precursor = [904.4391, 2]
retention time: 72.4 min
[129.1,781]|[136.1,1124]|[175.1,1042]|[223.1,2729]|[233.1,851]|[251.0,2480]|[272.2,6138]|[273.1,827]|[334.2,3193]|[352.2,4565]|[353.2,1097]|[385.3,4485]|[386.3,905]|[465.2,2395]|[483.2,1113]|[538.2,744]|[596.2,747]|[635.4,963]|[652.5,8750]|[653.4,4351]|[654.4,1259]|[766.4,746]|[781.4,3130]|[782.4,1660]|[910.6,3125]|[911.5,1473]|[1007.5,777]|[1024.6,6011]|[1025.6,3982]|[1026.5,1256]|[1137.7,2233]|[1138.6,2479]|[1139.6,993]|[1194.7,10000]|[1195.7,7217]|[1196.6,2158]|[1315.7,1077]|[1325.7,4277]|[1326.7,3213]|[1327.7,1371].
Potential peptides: {"SYTMMGLNEEPGIIPR": "99%"}
Mods: none; Formula: C78H126N20O25S2; Calculated monoisotopic mass: 1806.8644 Da; Precursor error: -0.4 ppm; Share of listed intensity explained: 92%; Bonds covered: 12 of 15; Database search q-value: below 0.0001
Interpreted peaks: y1 (175.1) | y2 (272.2) | y3 (385.3) | y6 (652.5) | y7 (781.4) | y8 (910.6) | y9 (1024.6) | y10 (1137.7) | y11 (1194.7) | y12 (1325.7) | b2 (251.0) | b3 (352.2) | b4 (483.2) | y5-NH3 (538.2) | y6-NH3 (635.4) | y9-NH3 (1007.5) | b2-H2O (233.1) | b3-H2O (334.2) | b4-H2O (465.2) | b5-H2O (596.2) | b7-H2O (766.4) | b10-H2O (1138.6) | a2 (223.1) | imm Y (136.1) | b3 13C (353.2) | y3 13C (386.3) | y6 13C (653.4) | y7 13C (782.4) | y8 13C (911.5) | y9 13C (1025.6) | b10-H2O 13C (1139.6) | y11 13C (1195.7) | y12 13C (1326.7)

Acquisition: The sample was prepared from Mus musculus. Experimental condition: strain: TX1072 female embryonic stem cell line or derived clone; material: embryonic stem cell nuclear extract; extract: anti-FLAG immunoprecipitation, on-bead digest. The protein sample was treated with trypsin for digestion. Fragmentation: HCD; instrument: Orbitrap Fusion. Fragments were measured at unit resolution, so match them within 0.5 m/z.